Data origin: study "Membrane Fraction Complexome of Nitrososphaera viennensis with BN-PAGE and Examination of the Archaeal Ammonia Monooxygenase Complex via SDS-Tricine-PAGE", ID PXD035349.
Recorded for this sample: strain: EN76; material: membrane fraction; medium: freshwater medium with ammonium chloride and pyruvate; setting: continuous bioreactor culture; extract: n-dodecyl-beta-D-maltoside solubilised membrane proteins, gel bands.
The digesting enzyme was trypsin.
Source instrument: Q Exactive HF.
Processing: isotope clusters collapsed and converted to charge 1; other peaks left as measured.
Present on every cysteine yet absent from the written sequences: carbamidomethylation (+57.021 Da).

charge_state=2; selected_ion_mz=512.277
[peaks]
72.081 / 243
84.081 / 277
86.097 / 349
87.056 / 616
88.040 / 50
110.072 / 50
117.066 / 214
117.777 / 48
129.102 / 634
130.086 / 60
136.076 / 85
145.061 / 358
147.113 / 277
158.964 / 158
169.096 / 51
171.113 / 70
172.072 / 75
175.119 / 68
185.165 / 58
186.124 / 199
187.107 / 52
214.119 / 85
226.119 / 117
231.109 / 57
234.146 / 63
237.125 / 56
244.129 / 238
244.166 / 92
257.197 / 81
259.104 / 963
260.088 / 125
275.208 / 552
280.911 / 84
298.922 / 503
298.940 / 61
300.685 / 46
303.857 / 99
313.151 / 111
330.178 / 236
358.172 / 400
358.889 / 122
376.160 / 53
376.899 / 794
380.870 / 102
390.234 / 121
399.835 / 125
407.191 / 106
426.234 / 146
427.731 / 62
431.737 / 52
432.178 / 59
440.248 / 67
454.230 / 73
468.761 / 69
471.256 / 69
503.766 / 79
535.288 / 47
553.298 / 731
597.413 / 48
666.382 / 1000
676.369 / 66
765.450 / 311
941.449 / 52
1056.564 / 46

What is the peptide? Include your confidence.
  SGNVIYDKK	99%

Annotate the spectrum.
mz,ion
147.11,y1
275.21,y2
390.23,y3
553.30,y4
666.38,y5
765.45,y6
440.25,y7^2
468.76,y8^2
145.06,b2
259.10,b3
358.17,b4
471.26,b5
129.10,y1-18
130.09,y1-17
257.20,y2-18
535.29,y4-18
431.74,y7-17^2
454.23,b5-17
117.07,a2
231.11,a3
330.18,a4
503.77,p-17^2
172.07,int. GN
186.12,int. NV-28
214.12,int. NV
244.13,int. DK
407.19,int. YDK
72.08,imm V
84.08,imm K-17
86.10,imm L/I
87.06,imm N
88.04,imm D
136.08,imm Y

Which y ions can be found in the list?
y1, y2, y3, y4, y5, y6, y7 and y8.

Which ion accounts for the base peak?
The ion y5 gives the peak at m/z 666.382; it corresponds to the last 5 residues (IYDKK), charge 1+.

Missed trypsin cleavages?
1, C-terminal to K8.

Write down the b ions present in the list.
b2, b3, b4 and b5.